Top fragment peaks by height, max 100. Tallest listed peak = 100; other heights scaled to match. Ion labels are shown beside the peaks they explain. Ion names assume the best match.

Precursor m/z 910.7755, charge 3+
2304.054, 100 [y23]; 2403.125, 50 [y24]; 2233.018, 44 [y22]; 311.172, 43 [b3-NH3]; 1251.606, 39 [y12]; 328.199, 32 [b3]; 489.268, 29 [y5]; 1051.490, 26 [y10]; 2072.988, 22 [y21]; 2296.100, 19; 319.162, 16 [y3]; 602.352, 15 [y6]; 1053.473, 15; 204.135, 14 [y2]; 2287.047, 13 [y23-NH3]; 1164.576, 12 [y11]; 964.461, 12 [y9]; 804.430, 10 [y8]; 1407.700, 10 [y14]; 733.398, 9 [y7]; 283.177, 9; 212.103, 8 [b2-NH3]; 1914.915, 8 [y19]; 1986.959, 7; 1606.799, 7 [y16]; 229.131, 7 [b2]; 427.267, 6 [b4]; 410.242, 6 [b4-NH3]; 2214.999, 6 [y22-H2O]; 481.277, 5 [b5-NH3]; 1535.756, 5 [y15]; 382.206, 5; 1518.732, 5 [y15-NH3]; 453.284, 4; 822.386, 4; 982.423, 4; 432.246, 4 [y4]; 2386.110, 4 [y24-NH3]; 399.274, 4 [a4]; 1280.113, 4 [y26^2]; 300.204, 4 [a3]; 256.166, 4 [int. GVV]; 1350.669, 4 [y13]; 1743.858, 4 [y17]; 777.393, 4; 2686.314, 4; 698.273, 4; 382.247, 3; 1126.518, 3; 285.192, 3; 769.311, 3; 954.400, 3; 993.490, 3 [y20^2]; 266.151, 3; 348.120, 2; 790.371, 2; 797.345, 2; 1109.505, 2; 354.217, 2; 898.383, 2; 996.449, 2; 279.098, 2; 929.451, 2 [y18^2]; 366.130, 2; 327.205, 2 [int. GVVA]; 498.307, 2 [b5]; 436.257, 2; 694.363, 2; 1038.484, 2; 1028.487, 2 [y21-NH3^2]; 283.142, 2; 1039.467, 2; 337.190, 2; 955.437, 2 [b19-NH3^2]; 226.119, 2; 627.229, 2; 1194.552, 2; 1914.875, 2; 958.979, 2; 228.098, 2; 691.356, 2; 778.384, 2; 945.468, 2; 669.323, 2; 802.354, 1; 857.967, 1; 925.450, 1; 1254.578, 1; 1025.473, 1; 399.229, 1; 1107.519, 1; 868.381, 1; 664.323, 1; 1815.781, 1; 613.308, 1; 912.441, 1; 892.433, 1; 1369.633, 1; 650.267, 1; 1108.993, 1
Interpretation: K[Carbamyl]GVVAC[Carbamidomethyl]SAGNHAQGVSLSC[Carbamidomethyl]AMLGIDGK (highly likely)
Modified residues: carbamylation on K1, carbamidomethylation on C6 and carbamidomethylation on C19
Chemical formula: C111H188N36O38S3
Calculated monoisotopic mass: 2729.3047 Da
Precursor mass error: -0.0 ppm
Matched intensity: 78%
Bond coverage: 25 of 26
Neutral mass: 2729.305 Da

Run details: The sample material stems from Enterobacter cloacae. Experimental condition: strain: ATCC 23355; material: cell lysate; extract: streptavidin enrichment of click-labelled proteins. Digestion protease: trypsin. Tandem mass spectra were obtained on Q Exactive Plus. Fragment m/z values are singly charged equivalents where a charge could be assigned, and as recorded otherwise.